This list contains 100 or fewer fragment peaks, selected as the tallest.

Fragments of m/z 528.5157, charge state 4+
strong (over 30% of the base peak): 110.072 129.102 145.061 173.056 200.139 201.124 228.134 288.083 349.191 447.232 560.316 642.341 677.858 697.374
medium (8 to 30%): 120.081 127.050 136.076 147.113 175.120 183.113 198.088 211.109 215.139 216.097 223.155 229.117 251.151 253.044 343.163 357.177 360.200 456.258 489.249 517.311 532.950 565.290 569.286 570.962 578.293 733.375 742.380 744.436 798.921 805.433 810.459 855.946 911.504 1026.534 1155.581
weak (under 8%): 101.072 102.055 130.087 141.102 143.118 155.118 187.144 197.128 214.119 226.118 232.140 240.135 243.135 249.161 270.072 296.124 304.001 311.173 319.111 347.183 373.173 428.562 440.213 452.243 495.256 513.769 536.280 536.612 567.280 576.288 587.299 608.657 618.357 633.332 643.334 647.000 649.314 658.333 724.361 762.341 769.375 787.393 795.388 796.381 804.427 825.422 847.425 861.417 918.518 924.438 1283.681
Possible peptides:
#1 DGDINLEAKEDTLHISQGR	0.99
Elemental formula: C87H143N27O34
Precursor mass error: +2.2 ppm
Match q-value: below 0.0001
Measured neutral mass: 2110.034 Da
Order taken from the database: D1-G2
Matched peaks: 101.072 imm(Q) | 102.055 imm(E) | 110.072 imm(H) | 145.061 a2 | 173.056 b2 | 175.120 y1 | 183.113 int(IS-H2O) | 187.144 int(TL-CO) | 197.128 int(TL-H2O) | 198.088 int(SQ-H2O) | 200.139 int(AK) | 201.124 int(IS) | 215.139 int(TL) | 216.097 int(SQ) | 223.155 int(LH-CO) | 228.134 int(IN) | 229.117 int(DI) | 232.140 y2 | 243.135 int(LE) | 251.151 int(LH) | 270.072 b3-H2O | 288.083 b3 | 343.163 int(DIN) | 349.191 y6++ | 357.177 int(NLE) | 360.200 y3 | 373.173 int(KED) | 428.562 y11+++ | 447.232 y4 | 452.243 y12+++ | 456.258 y8++ | 495.256 y13+++ | 513.769 y9++ | 532.950 y14+++ | 560.316 y5 | 569.286 y10-H2O++ | 570.962 y15+++ | 578.293 y10++ | 608.657 y16+++ | 633.332 y11-H2O++ | 642.341 y11++ | 647.000 y17+++ | 677.858 y12++ | 697.374 y6 | 733.375 y13-H2O++ | 742.380 y13++ | 798.921 y14++ | 810.459 y7 | 847.425 y15-NH3++ | 855.946 y15++ | 911.504 y8 | 1026.534 y9 | 1155.581 y10 | 1283.681 y11

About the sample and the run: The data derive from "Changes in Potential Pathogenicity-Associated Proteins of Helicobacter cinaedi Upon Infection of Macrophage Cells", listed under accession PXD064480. The sample derives from Helicobacter cinaedi CCUG 18818 = ATCC BAA-847. Experimental condition: strain: ATCC BAA-847. Enzyme used for proteolysis: trypsin. Acquisition was done on Q Exactive HF.